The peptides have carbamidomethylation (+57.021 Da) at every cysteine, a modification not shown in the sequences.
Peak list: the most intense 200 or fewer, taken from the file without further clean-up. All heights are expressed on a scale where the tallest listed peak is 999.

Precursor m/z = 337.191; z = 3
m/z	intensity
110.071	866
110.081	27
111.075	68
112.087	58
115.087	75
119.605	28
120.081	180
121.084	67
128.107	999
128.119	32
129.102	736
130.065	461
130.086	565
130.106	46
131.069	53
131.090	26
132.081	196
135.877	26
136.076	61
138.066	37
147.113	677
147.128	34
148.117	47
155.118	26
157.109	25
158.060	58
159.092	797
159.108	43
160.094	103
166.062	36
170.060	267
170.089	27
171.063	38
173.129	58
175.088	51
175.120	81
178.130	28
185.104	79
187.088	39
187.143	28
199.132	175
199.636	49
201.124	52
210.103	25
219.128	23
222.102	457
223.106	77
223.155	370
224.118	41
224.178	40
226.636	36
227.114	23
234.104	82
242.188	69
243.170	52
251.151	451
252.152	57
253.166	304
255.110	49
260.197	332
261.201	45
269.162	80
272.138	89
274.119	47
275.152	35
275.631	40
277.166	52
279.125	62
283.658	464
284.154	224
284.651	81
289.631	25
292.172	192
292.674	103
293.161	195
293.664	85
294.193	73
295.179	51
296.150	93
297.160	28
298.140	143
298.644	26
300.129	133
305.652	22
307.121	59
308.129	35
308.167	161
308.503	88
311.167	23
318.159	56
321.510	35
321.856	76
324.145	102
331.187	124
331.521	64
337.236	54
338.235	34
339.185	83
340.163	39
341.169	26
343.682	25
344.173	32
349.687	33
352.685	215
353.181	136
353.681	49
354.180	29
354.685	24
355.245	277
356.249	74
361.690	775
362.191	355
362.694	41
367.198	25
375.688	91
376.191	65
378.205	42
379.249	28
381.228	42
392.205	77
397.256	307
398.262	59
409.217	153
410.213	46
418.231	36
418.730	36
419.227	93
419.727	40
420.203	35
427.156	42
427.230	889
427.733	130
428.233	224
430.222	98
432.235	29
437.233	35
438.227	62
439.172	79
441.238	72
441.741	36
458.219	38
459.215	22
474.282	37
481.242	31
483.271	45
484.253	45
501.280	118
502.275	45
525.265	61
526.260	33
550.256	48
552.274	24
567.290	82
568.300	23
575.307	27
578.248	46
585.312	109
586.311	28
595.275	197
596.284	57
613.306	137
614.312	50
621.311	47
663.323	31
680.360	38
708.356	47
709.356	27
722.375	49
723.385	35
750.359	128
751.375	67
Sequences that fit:
1) [Acetyl]-IRDWHLK (prob. 80%)
Observed mass: 1008.551 Da
Annotated peaks: 128.107 [a1+]; 427.230 [b3+]; 110.071 [Imm-H]; 159.092 [Imm-W]; 129.102 [y1-H2O+]; 147.113 [y1+]; 130.086 [y1-NH3+]; 283.658 [y4-NH3++]; 251.151 [internal HL]; 223.155 [internal HL-CO]; 260.197 [y2+]; 397.256 [y3+]; 428.233 [b3+ isotope]; 595.275 [internal RDWH]; 292.172 [y4++]; 199.132 [y3++]; 409.217 [b3-H2O+]; 613.306 [b4+]; 331.187 [prec-H2O+++]; 585.312 [a4+]; 160.094 [Imm-W isotope]; 292.674 [y4++ isotope]; 324.145 [internal WH]; 296.150 [internal WH-CO]; 419.227 [y6-NH3++]; 375.688 [b5++]; 272.138 [internal RD]; 439.172 [internal DWH]; 294.193 [b2-H2O+]; 242.188 [y2-H2O+]; 111.075 [Imm-H isotope]; 376.191 [b5++ isotope]; 331.521 [prec-H2O+++ isotope]; 398.262 [y3+ isotope]; 112.087 [Imm-R-NH3]; 252.152 [internal HL isotope]; 596.284 [internal RDWH isotope]; 243.170 [y2-NH3+]; 295.179 [b2-NH3+]; 614.312 [b4+ isotope]; 199.636 [y3++ isotope]; 148.117 [y1+ isotope]; 130.106 [y1-H2O+ isotope]; 261.201 [y2+ isotope]; 419.727 [y6-NH3++ isotope]; 437.233 [internal WHL]; 349.687 [y5++]; 432.235 [b6++]; 586.311 [a4+ isotope]; 131.090 [y1-NH3+ isotope]

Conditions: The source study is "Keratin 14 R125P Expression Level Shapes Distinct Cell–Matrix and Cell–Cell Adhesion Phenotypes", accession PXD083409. Sample organism: Homo sapiens. The sample: material: integrin adhesion complexes from keratinocytes; time: 72 h culture; extract: DTBP-crosslinked integrin adhesion complex isolation, in-gel trypsin digestion. Protease: trypsin. The instrument used was Q Exactive HF.